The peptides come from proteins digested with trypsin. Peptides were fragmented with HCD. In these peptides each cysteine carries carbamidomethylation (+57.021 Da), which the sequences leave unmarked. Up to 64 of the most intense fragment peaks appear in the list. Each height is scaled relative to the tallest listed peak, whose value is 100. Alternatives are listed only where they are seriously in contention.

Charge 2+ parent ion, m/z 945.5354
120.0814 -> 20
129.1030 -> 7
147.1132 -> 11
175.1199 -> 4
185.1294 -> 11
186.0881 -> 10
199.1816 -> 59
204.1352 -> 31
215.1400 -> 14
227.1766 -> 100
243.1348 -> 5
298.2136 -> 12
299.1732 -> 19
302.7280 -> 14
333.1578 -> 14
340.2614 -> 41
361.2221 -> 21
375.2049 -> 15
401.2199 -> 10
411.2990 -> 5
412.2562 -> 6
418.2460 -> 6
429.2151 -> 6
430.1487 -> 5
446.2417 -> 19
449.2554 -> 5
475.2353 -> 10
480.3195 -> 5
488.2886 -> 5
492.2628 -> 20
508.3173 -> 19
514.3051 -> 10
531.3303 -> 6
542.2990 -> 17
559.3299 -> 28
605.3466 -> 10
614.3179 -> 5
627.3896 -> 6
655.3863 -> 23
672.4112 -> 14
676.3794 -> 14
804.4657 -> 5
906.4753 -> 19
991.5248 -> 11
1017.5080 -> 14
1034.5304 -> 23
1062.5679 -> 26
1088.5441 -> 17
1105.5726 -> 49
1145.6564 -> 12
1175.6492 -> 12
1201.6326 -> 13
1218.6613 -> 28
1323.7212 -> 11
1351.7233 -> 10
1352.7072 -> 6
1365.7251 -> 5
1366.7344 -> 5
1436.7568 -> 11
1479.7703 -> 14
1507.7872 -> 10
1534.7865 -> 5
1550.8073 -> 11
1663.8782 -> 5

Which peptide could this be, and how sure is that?
1) ILLANFLAQTEALMR[+0.9840]GK 0.99

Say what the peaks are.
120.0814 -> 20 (Imm-F)
129.1030 -> 7 (y1-H2O)
147.1132 -> 11 (y1)
175.1199 -> 4 (?)
185.1294 -> 11 (int. LA)
186.0881 -> 10 (int. AN)
199.1816 -> 59 (a2)
204.1352 -> 31 (y2)
215.1400 -> 14 (?)
227.1766 -> 100 (b2)
243.1348 -> 5 (?)
298.2136 -> 12 (int. LLA)
299.1732 -> 19 (int. LAN)
302.7280 -> 14 (?)
333.1578 -> 14 (int. ANF)
340.2614 -> 41 (b3)
361.2221 -> 21 (y3)
375.2049 -> 15 (int. NFL)
401.2199 -> 10 (?)
411.2990 -> 5 (b4)
412.2562 -> 6 (int. LLAN)
418.2460 -> 6 (?)
429.2151 -> 6 (?)
430.1487 -> 5 (?)
446.2417 -> 19 (int. LANF)
449.2554 -> 5 (?)
475.2353 -> 10 (y4-NH3)
480.3195 -> 5 (?)
488.2886 -> 5 (?)
492.2628 -> 20 (y4)
508.3173 -> 19 (b5-NH3)
514.3051 -> 10 (?)
531.3303 -> 6 (?)
542.2990 -> 17 (?)
559.3299 -> 28 (?)
605.3466 -> 10 (y5)
614.3179 -> 5 (?)
627.3896 -> 6 (?)
655.3863 -> 23 (b6-NH3)
672.4112 -> 14 (b6)
676.3794 -> 14 (y6)
804.4657 -> 5 (?)
906.4753 -> 19 (y8)
991.5248 -> 11 (?)
1017.5080 -> 14 (y9-NH3)
1034.5304 -> 23 (y9)
1062.5679 -> 26 (?)
1088.5441 -> 17 (y10-NH3)
1105.5726 -> 49 (y10)
1145.6564 -> 12 (?)
1175.6492 -> 12 (?)
1201.6326 -> 13 (y11-NH3)
1218.6613 -> 28 (y11)
1323.7212 -> 11 (?)
1351.7233 -> 10 (?)
1352.7072 -> 6 (?)
1365.7251 -> 5 (y12)
1366.7344 -> 5 (y12 isotope)
1436.7568 -> 11 (?)
1479.7703 -> 14 (y13)
1507.7872 -> 10 (?)
1534.7865 -> 5 (?)
1550.8073 -> 11 (y14)
1663.8782 -> 5 (y15)

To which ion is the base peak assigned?
m/z 227.1766 is due to b2, that is, the first 2 residues (IL), charge 1+.

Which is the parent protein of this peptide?
Glucose-6-phosphate isomerase (GPI, P06744), residues 424 to 440.

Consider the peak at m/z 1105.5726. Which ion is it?
That peak, m/z 1105.5726, is y10: the last 10 residues (AQTEALMRGK), charge 1+.

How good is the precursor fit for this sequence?
The error is +6.2 ppm relative to the theoretical m/z of 945.5295.